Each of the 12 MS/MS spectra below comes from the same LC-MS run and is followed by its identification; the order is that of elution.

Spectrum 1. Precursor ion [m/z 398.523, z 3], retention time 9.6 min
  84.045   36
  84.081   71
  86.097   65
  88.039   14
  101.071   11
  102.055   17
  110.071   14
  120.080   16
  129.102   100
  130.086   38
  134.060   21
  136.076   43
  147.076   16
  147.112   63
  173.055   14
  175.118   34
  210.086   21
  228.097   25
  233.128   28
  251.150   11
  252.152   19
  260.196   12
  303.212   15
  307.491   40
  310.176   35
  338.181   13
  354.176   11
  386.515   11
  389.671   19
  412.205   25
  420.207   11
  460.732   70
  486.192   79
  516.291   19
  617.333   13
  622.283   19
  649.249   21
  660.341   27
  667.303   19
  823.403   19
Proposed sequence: DGTPYNNEKR - 0.99
PTMs: none
Bond coverage: 6 of 9
Taxon: Bos taurus
Order not fixed by the main ion series: D1-G2, N6-E8
Peak annotations: 84.05 immonium E-H2O | 84.08 immonium K-NH3 | 88.04 a1 | 102.06 immonium E | 136.08 immonium Y | 173.06 b2 | 175.12 y1 | 303.21 y2 | 307.49 y7^3 | 412.21 y6^2 | 460.73 y7^2 | 660.34 y5 | 823.40 y6

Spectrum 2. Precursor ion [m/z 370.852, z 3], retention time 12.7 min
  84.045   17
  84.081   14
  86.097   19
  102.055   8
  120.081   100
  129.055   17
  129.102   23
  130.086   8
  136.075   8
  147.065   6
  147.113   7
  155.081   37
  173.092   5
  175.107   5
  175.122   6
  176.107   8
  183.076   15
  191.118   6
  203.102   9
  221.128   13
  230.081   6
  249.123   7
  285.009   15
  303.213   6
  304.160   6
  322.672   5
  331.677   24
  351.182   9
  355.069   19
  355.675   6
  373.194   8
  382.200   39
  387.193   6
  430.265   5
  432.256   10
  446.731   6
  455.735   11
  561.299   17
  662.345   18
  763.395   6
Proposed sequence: EAFTTEERK - 0.99
PTMs: none
Bond coverage: 7 of 8
Taxon: Bos taurus
Order not fixed by the main ion series: E1-A2
Peak annotations: 84.05 immonium E-H2O | 84.08 immonium K-NH3 | 102.06 a1 | 120.08 immonium F | 129.10 y1-H2O | 130.09 y1-NH3 | 147.11 y1 | 173.09 a2 | 175.11 int(TT-CO) | 183.08 b2-H2O | 203.10 int(TT) | 221.13 int(FT-CO) | 249.12 int(FT) | 303.21 y2 | 304.16 y7^3 | 322.67 y5-H2O^2 | 331.68 y5^2 | 373.19 y6-H2O^2 | 382.20 y6^2 | 432.26 y3 | 446.73 y7-H2O^2 | 455.74 y7^2 | 561.30 y4 | 662.35 y5 | 763.40 y6

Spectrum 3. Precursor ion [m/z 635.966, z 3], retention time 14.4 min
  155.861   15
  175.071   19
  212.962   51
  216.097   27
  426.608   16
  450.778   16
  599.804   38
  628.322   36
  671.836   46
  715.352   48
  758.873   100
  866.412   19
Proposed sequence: SSSQSSSGPSSPDTVSRPR - 0.90
PTMs: none
Bond coverage: 6 of 18
Taxon: Bos taurus
Order not fixed by the main ion series: S3-Q4, P9-R19
Peak annotations: 175.07 b2 | 216.10 int(SQ) | 599.80 y11^2 | 628.32 y12^2 | 671.84 y13^2 | 715.35 y14^2 | 758.87 y15^2 | 866.41 y17^2

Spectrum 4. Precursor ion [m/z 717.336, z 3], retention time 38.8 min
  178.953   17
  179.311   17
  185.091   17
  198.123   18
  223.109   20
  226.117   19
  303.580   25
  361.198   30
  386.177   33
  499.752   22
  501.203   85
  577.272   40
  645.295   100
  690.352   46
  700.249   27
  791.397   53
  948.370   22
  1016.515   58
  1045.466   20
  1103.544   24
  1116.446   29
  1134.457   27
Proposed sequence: SSYSSQHGGGVSPQTLSEWR - 0.90
PTMs: none
Bond coverage: 7 of 19
Taxon: Bos taurus
Order not fixed by the main ion series: S1-G10, P13-Q14, S17-E18, W19-R20
Peak annotations: 361.20 y2 | 499.75 y8-H2O^2 | 577.27 y4 | 690.35 y5 | 791.40 y6 | 948.37 b10 | 1016.52 y8 | 1103.54 y9

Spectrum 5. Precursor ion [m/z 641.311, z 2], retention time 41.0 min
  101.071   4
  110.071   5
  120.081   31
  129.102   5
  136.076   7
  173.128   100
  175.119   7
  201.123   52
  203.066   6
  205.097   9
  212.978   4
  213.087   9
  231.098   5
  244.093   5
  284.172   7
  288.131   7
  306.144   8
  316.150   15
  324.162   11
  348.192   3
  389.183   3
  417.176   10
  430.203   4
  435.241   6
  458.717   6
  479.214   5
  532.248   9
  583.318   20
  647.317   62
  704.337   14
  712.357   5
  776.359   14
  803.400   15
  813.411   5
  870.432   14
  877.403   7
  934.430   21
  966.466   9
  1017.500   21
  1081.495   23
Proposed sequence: TVFGTEPDM(ox)IR - 0.99
PTMs: oxidation on M9
Bond coverage: 7 of 10
Taxon: Bos taurus
Order not fixed by the main ion series: T1-V2, P7-D8, M9-I10
Peak annotations: 120.08 immonium F | 173.13 a2 | 175.12 y1 | 201.12 b2 | 205.10 int(FG) | 213.09 int(PD) | 231.10 int(TE) | 306.14 int(FGT) | 324.16 y5^2 | 348.19 b3 | 430.20 y7-H2O^2 | 435.24 y3 | 458.72 y8-H2O^2 | 583.32 y5-CH4SO | 647.32 y5 | 712.36 y6-CH4SO | 776.36 y6 | 813.41 y7-CH4SO | 870.43 y8-CH4SO | 877.40 y7 | 934.43 y8 | 1017.50 y9-CH4SO | 1081.50 y9

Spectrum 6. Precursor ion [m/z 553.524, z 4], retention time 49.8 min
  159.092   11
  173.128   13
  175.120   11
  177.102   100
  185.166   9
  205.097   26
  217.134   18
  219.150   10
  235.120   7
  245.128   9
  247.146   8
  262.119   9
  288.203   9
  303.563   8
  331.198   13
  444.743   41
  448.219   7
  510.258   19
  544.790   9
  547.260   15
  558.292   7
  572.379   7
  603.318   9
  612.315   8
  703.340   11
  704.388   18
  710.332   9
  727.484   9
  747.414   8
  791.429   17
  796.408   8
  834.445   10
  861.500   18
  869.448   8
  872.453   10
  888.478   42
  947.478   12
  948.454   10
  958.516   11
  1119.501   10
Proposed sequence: GFGDPFSGKDPFAPSSSAKPSK - 0.90
PTMs: none
Bond coverage: 8 of 21
Taxon: Bos taurus
Order not fixed by the main ion series: G1-F2, F6-A13, S16-K19, P20-K22
Peak annotations: 177.10 a2 | 205.10 b2 | 217.13 int(PF-CO) | 245.13 int(PF) | 262.12 b3 | 331.20 y3 | 444.74 y9^2 | 544.79 y11-H2O^2 | 558.29 int(PSSSAK) | 612.32 y18^3 | 704.39 y7 | 791.43 y8 | 869.45 y17^2 | 888.48 y9

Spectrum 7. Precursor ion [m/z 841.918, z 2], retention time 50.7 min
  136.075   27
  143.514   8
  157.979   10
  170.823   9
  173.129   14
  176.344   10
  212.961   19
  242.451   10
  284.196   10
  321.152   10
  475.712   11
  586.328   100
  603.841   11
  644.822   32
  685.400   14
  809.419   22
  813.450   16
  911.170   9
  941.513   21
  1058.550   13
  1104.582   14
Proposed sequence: YGATWYQQVPGSGLR - 0.90
PTMs: none
Bond coverage: 5 of 14
Taxon: Bos taurus
Order not fixed by the main ion series: Y1-W5, P10-R15
Peak annotations: 136.08 immonium Y | 586.33 y6 | 685.40 y7 | 813.45 y8 | 941.51 y9 | 1104.58 y10

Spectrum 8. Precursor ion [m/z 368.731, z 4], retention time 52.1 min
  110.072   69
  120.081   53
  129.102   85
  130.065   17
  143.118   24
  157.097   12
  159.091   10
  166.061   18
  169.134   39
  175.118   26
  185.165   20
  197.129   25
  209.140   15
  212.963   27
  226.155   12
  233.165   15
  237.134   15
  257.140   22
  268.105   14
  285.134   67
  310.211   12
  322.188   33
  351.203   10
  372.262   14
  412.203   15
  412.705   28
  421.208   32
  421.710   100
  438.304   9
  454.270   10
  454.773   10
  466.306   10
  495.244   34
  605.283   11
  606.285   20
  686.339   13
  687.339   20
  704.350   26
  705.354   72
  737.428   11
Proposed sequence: GVPVLVGLLDHPKK - 0.90
PTMs: none
Bond coverage: 5 of 13
Taxon: Bos taurus
Order not fixed by the main ion series: G1-V2, P3-L5, G7-L8, L9-H11, P12-K14
Peak annotations: 110.07 immonium H | 129.10 a2 | 157.10 b2 | 226.16 a3 | 310.21 int(PVL) | 372.26 y3 | 438.30 a5 | 454.27 y8^2 | 454.77 y8^2+i | 466.31 b5 | 737.43 y6

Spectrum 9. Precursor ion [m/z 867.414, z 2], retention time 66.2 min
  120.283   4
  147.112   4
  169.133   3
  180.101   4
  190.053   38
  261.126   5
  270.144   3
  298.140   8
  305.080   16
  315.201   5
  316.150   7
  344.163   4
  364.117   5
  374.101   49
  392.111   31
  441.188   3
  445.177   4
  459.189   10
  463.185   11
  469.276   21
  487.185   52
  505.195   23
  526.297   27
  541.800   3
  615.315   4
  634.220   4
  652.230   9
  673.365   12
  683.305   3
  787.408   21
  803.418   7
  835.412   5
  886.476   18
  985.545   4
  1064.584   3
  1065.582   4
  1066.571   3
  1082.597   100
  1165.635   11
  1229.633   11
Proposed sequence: (ac)-M(ox)DSLM(ox)PVVNFGPGPAK - 0.99
PTMs: acetylation on the N-terminus, oxidation on M1 and oxidation on M5
Bond coverage: 13 of 15
Taxon: Bos taurus
Order not fixed by the main ion series: P12-G13, P14-A15
Peak annotations: 147.11 y1 | 190.05 b1 | 261.13 int(LM(ox)) | 298.14 int(DSL-H2O) | 305.08 b2 | 315.20 y3 | 316.15 int(DSL) | 344.16 int(M(ox)PV) | 364.12 a3 | 374.10 b3-H2O | 392.11 b3 | 463.19 int(DSLM(ox)) | 469.28 y5 | 487.19 b4-H2O | 505.20 b4 | 526.30 y6 | 541.80 y11^2 | 615.32 y12^2 | 634.22 b5-H2O | 652.23 b5 | 673.37 y7 | 787.41 y8 | 835.41 precursor-CH4SO^2 | 886.48 y9 | 985.55 y10 | 1082.60 y11 | 1165.64 y12-CH4SO | 1229.63 y12

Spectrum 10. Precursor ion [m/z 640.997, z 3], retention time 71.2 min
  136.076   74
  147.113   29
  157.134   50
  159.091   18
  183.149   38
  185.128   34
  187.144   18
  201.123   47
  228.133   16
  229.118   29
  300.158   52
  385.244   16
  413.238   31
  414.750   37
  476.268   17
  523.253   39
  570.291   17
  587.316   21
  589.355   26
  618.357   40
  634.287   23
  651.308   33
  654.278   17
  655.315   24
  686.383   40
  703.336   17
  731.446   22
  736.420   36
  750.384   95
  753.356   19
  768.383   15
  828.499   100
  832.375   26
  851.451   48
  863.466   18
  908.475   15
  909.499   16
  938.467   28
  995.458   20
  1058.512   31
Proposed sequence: ALDLLMESNAIVQSM(ox)AAK - 0.90
PTMs: oxidation on M15
Bond coverage: 8 of 17
Taxon: Bos taurus
Order not fixed by the main ion series: A1-L2, L5-A10, S14-A17
Peak annotations: 147.11 y1 | 157.13 a2 | 185.13 b2 | 201.12 y2-NH3 | 300.16 b3 | 385.24 a4 | 413.24 b4 | 523.25 y5 | 587.32 y6-CH4SO | 634.29 y6-NH3 | 651.31 y6 | 686.38 y7-CH4SO | 750.38 y7 | 768.38 b7-H2O | 863.47 y8 | 1058.51 b10

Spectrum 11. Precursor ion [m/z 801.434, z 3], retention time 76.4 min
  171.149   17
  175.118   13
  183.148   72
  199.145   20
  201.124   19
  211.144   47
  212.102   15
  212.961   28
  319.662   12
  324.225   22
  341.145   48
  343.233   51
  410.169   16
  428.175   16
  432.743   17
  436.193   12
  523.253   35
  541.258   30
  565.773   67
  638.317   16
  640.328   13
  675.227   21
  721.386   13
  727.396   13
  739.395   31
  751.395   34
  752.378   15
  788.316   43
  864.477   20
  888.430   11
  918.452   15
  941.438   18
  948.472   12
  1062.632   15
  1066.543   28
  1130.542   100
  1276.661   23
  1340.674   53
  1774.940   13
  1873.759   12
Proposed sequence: VVPNESIPIIPIPDDM(ox)EAIPVK - 0.90
PTMs: oxidation on M16
Bond coverage: 6 of 21
Order not fixed by the main ion series: P3-I7, P8-I10, P11-I12, P13-D14, D15-I19, P20-K22
Peak annotations: 171.15 a2 | 199.15 b2 | 341.15 int(PNE) | 343.23 y3 | 428.18 int(PNES) | 541.26 int(PNESI) | 565.77 y10^2 | 638.32 int(PNESIP) | 675.23 int(PDDM(ox)EA) | 721.39 b7-H2O | 739.40 b7 | 918.45 y8 | 1062.63 b10 | 1066.54 y10-CH4SO | 1130.54 y10 | 1340.67 y12

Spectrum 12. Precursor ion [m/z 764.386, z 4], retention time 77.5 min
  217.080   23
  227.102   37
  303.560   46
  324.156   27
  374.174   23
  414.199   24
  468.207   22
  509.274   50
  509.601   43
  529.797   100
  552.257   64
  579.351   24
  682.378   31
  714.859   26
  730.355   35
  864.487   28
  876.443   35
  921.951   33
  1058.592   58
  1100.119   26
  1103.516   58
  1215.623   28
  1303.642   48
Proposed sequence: DPVRDFPFELSPEPPEGSPPGPWVLHR - 0.90
PTMs: none
Bond coverage: 8 of 26
Taxon: Bos taurus
Order not fixed by the main ion series: D1-F6, F8-E9, L10-S11, P12-E13, P15-S18, G21-R27
Peak annotations: 227.10 int(PE) | 324.16 int(PEP) | 374.17 int(PFE) | 414.20 b7^2 | 468.21 int(PPEGS) | 509.27 y14^3 | 529.80 y9^2 | 552.26 b9^2 | 714.86 y13^2 | 730.36 b6 | 864.49 y7 | 876.44 y16^2 | 1058.59 y9 | 1103.52 b9 | 1303.64 b11

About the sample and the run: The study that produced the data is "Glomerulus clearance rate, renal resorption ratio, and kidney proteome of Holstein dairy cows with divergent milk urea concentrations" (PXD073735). Sample origin: Bos taurus. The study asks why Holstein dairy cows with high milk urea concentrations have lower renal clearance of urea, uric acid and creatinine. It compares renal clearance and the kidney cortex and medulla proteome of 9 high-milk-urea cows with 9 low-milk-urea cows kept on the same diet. Conditions of this sample: strain: German Holstein; material: kidney cortex and medulla; medium: total mixed ration, 15% crude protein. Digestion enzyme: trypsin. MS instrument: Q Exactive HF.